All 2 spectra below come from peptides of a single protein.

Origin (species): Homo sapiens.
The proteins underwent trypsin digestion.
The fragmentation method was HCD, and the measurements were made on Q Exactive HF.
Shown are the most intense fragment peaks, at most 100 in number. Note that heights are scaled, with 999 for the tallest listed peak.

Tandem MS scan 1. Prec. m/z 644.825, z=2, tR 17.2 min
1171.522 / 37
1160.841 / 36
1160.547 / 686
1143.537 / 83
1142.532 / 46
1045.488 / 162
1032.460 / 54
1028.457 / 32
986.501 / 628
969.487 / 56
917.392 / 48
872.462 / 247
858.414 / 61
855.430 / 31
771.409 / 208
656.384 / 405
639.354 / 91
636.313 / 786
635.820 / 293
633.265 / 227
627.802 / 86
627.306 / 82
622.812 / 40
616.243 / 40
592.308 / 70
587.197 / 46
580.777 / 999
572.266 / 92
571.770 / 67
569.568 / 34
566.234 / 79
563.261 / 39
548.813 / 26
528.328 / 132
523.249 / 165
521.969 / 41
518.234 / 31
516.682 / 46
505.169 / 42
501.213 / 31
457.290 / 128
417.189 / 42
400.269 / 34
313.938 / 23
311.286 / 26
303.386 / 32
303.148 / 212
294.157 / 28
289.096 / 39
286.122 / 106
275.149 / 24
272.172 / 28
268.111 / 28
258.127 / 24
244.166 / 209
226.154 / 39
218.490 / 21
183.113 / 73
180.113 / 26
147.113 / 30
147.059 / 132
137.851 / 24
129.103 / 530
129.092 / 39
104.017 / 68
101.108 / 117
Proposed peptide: KC(+71.04)NTDQAGRPK (good, 90%)
Fragment ions: 147.113 is y1, 244.166 is y2, 400.269 is y3, 457.290 is y4, 528.328 is y5, 656.384 is y6, 771.409 is y7, 872.462 is y8, 986.501 is y9, 1160.547 is y10, 580.777 is y10^2, 303.148 is b2, 417.189 is b3, 518.234 is b4, 633.265 is b5, 1045.488 is b9, 523.249 is b9^2, 1142.532 is b10, 571.770 is b10^2, 129.103 is y1-18, 226.154 is y2-18, 639.354 is y6-17, 855.430 is y8-17, 969.487 is y9-17, 1143.537 is y10-17, 572.266 is y10-17^2, 286.122 is b2-17, 501.213 is b4-17, 616.243 is b5-17, 1028.457 is b9-17, 563.261 is b10-17^2, 101.108 is a1, 275.149 is a2, 635.820 is p-18^2, 636.313 is p-17^2, 289.096 is internal C(+71.04)N, 505.169 is internal C(+71.04)NTD

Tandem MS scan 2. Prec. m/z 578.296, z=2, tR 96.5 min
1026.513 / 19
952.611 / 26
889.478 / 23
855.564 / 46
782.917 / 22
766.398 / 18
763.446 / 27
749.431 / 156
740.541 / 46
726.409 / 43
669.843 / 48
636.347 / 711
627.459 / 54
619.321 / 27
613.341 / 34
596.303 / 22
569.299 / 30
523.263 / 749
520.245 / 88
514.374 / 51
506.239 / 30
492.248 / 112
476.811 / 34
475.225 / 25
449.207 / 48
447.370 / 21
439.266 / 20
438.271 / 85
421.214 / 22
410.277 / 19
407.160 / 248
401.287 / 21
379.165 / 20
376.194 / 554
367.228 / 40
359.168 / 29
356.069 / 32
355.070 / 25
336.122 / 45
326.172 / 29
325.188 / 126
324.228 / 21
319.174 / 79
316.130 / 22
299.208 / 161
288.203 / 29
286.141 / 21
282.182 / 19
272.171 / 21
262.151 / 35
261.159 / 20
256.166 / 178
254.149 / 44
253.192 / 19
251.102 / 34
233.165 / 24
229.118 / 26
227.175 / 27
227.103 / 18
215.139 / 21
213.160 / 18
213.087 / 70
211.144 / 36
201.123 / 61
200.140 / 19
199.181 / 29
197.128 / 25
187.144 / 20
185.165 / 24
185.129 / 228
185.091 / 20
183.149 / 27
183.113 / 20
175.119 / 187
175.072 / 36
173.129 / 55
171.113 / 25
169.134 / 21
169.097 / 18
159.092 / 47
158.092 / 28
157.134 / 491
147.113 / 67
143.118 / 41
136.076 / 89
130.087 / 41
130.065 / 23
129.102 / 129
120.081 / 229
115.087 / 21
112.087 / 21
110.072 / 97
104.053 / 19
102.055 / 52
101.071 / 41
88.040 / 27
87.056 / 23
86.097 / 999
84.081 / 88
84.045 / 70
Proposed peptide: AIAC(+47.98)LLFGGSR (good, 90%)
Fragment ions: 175.119 is y1, 262.151 is y2, 319.174 is y3, 376.194 is y4, 523.263 is y5, 636.347 is y6, 749.431 is y7, 185.129 is b2, 256.166 is b3, 407.160 is b4, 520.245 is b5, 158.092 is y1-17, 359.168 is y4-17, 506.239 is y5-17, 619.321 is y6-17, 157.134 is a2, 379.165 is a4, 492.248 is a5, 199.181 is internal LL-28, 227.175 is internal LL, 233.165 is internal LF-28, 261.159 is internal LF, 336.122 is internal IAC(+47.98), 449.207 is internal IAC(+47.98)L, 86.097 is imm L/I, 112.087 is imm R-17, 120.081 is imm F

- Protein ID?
  DNA replication licensing factor MCM5 (MCM5, P33992).

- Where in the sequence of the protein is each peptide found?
  KCNTDQAGRPK (196-206), AIACLLFGGSR (352-362).

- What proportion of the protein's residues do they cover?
  The coverage comes to 22 of 734 residues, or 3%.